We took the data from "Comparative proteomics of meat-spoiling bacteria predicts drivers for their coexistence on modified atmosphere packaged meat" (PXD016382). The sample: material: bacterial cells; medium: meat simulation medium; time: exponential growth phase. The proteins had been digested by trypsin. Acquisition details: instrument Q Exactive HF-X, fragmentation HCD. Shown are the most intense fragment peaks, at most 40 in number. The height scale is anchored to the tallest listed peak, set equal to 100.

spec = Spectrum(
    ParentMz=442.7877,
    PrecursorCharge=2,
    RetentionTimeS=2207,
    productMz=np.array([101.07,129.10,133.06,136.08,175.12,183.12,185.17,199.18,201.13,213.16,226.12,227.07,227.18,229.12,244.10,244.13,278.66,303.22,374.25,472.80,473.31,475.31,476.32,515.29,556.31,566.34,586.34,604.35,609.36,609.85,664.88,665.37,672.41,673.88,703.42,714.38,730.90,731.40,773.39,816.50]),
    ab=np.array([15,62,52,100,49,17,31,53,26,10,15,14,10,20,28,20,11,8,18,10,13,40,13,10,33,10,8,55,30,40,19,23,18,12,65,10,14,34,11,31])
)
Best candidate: LVANLVQK
P(correct): 60%
Could also be: nothing close
Interpreted peaks:
185.17 → a2
213.16 → b2
672.41 → y6